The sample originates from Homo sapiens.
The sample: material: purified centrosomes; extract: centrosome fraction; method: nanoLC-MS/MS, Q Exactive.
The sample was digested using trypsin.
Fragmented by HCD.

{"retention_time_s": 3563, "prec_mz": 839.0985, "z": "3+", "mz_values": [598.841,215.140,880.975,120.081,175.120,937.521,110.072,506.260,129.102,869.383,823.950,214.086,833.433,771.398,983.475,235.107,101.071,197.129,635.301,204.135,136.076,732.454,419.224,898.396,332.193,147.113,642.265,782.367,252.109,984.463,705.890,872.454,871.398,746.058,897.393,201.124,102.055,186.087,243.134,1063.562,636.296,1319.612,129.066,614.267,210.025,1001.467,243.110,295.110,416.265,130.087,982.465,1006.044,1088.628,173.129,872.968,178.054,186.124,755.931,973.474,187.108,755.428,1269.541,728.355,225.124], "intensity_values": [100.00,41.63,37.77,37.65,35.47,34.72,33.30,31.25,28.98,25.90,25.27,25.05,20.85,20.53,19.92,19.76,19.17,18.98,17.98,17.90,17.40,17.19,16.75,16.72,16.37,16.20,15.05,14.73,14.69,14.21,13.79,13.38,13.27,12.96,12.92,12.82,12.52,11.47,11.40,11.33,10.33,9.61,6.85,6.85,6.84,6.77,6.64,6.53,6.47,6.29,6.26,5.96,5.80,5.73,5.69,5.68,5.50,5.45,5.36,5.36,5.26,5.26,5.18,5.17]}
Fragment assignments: 175.120 = y1 | 416.265 = y4 | 771.398 = y7 | 598.841 = y11^2 | 705.890 = y13^2 | 755.428 = y14^2 | 823.950 = y15^2 | 880.975 = y16^2 | 937.521 = y17^2 | 1006.044 = y18^2 | 642.265 = b5 | 869.383 = b7 | 1319.612 = b11 | 872.454 = y16-NH3^2 | 235.107 = a2 | 614.267 = a5 | 833.433 = precursor-NH3^3 | 243.110 = internal QN | 252.109 = internal NH | 101.071 = immonium Q | 102.055 = immonium E | 110.072 = immonium H | 120.081 = immonium F | 755.931 = y14^2 isotope
Assignment: DFQNHLNHVVDGLVRPEEVAAR
Conf.: fairly high, 90%
Mass error: +0.4 ppm
Share of listed intensity explained: 50%
Bonds covered: 10 of 21
Protein match: Centriolin (CNTRL, Q7Z7A1)
Location: 791-812
Taxon: Homo sapiens
Order not shown by the fragments: D1-N4, V10-D11, G12-R15, P16-E18, V19-A21